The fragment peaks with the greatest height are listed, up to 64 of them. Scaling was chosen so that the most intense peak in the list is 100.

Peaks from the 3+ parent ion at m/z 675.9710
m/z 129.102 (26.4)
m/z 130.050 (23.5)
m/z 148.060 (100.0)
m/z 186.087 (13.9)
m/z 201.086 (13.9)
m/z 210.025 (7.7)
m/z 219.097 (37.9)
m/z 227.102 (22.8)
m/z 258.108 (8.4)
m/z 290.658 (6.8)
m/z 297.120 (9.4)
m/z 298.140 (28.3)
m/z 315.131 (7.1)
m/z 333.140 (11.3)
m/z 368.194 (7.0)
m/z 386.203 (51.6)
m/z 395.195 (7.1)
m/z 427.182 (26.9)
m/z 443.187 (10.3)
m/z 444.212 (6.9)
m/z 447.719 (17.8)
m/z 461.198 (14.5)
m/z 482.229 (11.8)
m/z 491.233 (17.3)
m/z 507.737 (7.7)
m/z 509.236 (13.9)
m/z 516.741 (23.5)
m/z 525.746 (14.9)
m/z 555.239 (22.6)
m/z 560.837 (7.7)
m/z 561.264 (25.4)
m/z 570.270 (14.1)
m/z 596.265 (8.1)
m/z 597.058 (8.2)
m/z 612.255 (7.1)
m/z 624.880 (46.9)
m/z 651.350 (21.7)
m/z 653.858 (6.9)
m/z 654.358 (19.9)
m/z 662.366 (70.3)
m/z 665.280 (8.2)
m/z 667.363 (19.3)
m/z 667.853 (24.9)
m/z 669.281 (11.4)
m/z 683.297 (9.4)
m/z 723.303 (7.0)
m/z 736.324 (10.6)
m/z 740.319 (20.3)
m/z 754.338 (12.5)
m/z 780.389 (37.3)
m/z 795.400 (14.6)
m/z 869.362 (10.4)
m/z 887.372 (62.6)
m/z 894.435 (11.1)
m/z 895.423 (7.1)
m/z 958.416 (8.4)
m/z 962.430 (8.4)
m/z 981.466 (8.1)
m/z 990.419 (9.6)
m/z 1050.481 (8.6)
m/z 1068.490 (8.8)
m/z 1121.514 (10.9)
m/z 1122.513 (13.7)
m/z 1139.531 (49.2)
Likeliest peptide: KAADPPAENSSAPEAEQGGAE
Estimated probability: 99%
Molecular formula: C82H128N24O36 | Theoretical neutral mass: 2024.8923 Da | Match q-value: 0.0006 | Peptide ends: one end was not made by the enzyme | Order not shown by the fragments: K1-D4, P13-E16
Ions assigned:
148.06,y1
887.37,y9
386.20,b4
1139.53,b12
219.10,y2
780.39,b8
298.14,int(PAE)
427.18,int(PEAE)
561.26,b12-H2O 2+
130.05,y1-H2O
227.10,int(PE)
555.24,int(PEAEQ)
651.35,b7
447.72,b9 2+
491.23,b10 2+
525.75,b11-H2O 2+
461.20,y5
570.27,b12 2+
186.09,int(QG)
509.24,int(PPAEN)
201.09,y2-H2O
1122.51,b12-NH3
482.23,b10-H2O 2+
333.14,y4
894.44,b9
1121.51,b12-H2O
869.36,y9-H2O
443.19,y5-H2O
1068.49,b11
1050.48,b11-H2O
258.11,y3-H2O
958.42,y10
981.47,b10
596.27,int(PPAENS)
315.13,y4-H2O
395.20,int(PPAE)
368.19,b4-H2O
290.66,b6 2+

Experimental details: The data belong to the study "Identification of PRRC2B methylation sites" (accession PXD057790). The sample comes from Homo sapiens. Anti-HA immunoprecipitation from HEK 293T cells; S-trap digestion with chymotrypsin, reduction and alkylation, Oasis HLB cleanup; nanoAcquity nanoLC on Q Exactive Plus, DDA Top10; Proteome Discoverer search for arginine methylation. Conditions of this sample: strain: HEK 293T; extract: chymotrypsin digest. The sample was digested using chymotrypsin. Fragmentation type: HCD.